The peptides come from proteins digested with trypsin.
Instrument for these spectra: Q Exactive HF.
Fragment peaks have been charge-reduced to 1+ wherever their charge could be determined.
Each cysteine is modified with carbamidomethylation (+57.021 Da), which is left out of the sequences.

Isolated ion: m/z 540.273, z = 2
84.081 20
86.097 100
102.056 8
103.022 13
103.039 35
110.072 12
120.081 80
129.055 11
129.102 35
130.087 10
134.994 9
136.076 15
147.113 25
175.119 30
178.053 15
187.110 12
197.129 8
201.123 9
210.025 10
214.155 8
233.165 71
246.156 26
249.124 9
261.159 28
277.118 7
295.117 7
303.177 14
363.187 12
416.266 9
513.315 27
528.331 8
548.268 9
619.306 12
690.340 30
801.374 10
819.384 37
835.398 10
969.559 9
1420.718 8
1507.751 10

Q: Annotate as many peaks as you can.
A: 86.097 is immonium L/I, 120.081 is immonium F, 233.165 is a2+, 819.384 is y8+, 129.102 is y1-H2O+, 690.340 is y7+, 261.159 is b2+, 147.113 is y1+, 84.081 is immonium K-NH3, 619.306 is y6+, 363.187 is y3+, 801.374 is y8-H2O+, 130.087 is y1-NH3+, 548.268 is y5+, 249.124 is int FE-CO, 102.056 is immonium E, 277.118 is int FE

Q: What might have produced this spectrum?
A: LFEAANASEK, near certain

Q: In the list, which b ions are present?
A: b2.

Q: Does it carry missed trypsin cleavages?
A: Count: 0.

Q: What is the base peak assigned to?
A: The ion immonium L/I gives the peak at m/z 86.097; it corresponds to the immonium ion of leucine or isoleucine.